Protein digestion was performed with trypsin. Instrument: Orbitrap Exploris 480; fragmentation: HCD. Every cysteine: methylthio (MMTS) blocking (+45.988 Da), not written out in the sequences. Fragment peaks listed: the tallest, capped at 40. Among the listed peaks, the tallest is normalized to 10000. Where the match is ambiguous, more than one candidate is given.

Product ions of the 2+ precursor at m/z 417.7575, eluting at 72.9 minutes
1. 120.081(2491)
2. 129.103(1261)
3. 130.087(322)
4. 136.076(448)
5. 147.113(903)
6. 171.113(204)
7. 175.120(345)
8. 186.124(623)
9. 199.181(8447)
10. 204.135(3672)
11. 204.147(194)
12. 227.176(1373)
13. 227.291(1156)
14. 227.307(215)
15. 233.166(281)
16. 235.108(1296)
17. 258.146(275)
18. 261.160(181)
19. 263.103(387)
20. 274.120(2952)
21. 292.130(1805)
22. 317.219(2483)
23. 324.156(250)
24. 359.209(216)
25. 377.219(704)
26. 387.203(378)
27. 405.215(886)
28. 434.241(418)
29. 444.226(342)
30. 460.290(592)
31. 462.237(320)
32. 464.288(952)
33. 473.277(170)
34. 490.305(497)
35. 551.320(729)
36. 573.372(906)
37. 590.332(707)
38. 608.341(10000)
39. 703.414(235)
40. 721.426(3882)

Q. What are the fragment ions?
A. 120.081: imm F; 129.103: y1-H2O; 130.087: y1-NH3; 147.113: y1; 171.113: internal LG; 186.124: y2-H2O; 199.181: a2; 204.135: y2; 227.176: b2; 233.166: internal FL-CO; 235.108: internal SF; 258.146: internal LGS; 261.160: internal FL; 274.120: internal GSF-H2O; 292.130: internal GSF; 317.219: y3; 405.215: internal LGSF; 464.288: y4; 551.320: y5; 590.332: y6-H2O; 608.341: y6; 703.414: y7-H2O; 721.426: y7

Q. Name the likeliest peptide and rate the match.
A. LLGSFLGK (99%)